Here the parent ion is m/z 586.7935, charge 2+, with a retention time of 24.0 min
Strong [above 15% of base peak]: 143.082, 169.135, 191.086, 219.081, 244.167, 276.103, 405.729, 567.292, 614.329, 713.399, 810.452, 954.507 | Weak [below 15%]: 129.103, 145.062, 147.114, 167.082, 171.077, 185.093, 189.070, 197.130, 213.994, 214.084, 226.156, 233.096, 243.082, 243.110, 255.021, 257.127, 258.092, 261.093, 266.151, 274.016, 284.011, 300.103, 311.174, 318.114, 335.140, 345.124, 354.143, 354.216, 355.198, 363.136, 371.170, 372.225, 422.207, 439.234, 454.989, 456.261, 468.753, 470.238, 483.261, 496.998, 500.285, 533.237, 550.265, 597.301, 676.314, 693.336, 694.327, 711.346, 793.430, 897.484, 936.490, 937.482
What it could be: {"SMGSPVNQQPK": "99%"}
Elemental formula: C48H81N15O17S; Theoretical neutral mass: 1171.5656 Da; Precursor mass error: +5.9 ppm; Explained intensity: 75%; Protein match: Protein FAM219A (FAM219A, Q8IW50); Location: 69-79; Organism: Homo sapiens; Measured neutral mass: 1171.572 Da; Order not shown by the fragments: S1-M2
Fragment assignments:
- y1, 147.114
- y2, 244.167
- y3, 372.225
- y4, 500.285
- y5, 614.329
- y6, 713.399
- y7, 810.452
- y7(2+), 405.729
- y8, 897.484
- y9, 954.507
- b2, 219.081
- b3, 276.103
- b4, 363.136
- y1-18, 129.103
- y2-18, 226.156
- y3-18, 354.216
- y3-17, 355.198
- y4-17, 483.261
- y5-17, 597.301
- y7-17, 793.430
- y9-18, 936.490
- y9-17, 937.482
- y9-18(2+), 468.753
- b3-18, 258.092
- b4-18, 345.124
- a2, 191.086
- a4, 335.140
- GS internal, 145.062
- SP-18 internal, 167.082
- PV-28 internal, 169.135
- SP internal, 185.093
- MG internal, 189.070
- PV internal, 197.130
- NQ internal, 243.110
- QQ internal, 257.127
- PVN internal, 311.174
- NQQ internal, 371.170
- PVNQ internal, 439.234
- VNQQ internal, 470.238
- PVNQQ internal, 567.292

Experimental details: Organism(s): Homo sapiens. The experiment used HCD for fragmentation.